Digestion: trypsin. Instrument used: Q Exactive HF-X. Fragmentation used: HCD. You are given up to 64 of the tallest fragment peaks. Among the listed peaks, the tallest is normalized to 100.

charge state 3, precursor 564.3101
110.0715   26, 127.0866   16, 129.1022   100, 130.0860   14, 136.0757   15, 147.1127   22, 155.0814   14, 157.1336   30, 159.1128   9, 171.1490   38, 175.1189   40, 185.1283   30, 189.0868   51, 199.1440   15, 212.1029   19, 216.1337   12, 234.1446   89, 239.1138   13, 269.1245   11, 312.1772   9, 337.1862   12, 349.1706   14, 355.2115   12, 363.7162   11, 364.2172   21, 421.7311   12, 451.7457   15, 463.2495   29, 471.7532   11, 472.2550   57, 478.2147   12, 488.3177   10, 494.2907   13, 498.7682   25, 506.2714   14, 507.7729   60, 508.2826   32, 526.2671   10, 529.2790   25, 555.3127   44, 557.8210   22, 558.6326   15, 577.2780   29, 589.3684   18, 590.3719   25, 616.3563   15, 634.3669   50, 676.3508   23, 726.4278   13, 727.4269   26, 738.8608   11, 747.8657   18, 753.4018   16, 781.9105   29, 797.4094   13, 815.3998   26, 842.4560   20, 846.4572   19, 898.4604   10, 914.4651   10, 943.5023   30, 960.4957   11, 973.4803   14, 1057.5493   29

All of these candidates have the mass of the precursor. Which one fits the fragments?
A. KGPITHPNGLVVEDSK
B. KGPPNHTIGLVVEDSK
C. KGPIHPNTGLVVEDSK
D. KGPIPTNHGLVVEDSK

A

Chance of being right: 0.99
Peaks accounted for:
immonium H 110.0715
y1-H2O 129.1022
y1-NH3 130.0860
y1 147.1127
y2-H2O 216.1337
y2 234.1446
PNG internal 269.1245
y3 349.1706
b9^2 451.7457
y4 478.2147
b10^2 508.2826
y10^2 529.2790
b11^2 557.8210
precursor-NH3^3 558.6326
y5 577.2780
b6-H2O 616.3563
b6 634.3669
y6 676.3508
y14^2 753.4018
y15^2 781.9105
y8 846.4572
y9 960.4957
y10 1057.5493